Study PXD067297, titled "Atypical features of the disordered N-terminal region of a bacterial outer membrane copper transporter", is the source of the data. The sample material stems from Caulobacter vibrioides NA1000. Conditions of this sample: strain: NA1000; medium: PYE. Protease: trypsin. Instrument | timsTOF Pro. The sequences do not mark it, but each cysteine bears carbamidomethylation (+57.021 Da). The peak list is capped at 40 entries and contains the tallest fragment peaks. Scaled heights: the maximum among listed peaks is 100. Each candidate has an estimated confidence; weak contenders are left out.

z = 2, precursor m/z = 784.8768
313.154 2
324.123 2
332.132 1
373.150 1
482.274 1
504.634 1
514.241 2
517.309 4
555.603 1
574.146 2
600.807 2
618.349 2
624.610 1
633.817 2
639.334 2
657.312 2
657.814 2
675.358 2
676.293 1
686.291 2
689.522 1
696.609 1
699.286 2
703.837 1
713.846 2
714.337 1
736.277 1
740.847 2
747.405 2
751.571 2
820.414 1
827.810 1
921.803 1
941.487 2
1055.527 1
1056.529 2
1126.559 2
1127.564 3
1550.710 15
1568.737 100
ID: AANDAANGHETLTGAR (0.90)
Theoretical neutral mass: 1567.7339 Da
Bonds covered: 7 of 15
Protein: Probable glycine dehydrogenase (decarboxylating) subunit 2 (gcvPB, Q9A354)
Protein's organism: Caulobacter vibrioides
Observed mass: 1567.739 Da
Peptide ends: one end was not made by the enzyme
Residues the ladder does not order: N3-A5, G8-H9, L12-R16
Interpreted peaks: 517.309 is y5; 618.349 is y6; 713.846 is y14++; 740.847 is y15-NH3++; 747.405 is y7; 941.487 is y9; 1055.527 is y10; 1126.559 is y11; 1568.737 is prec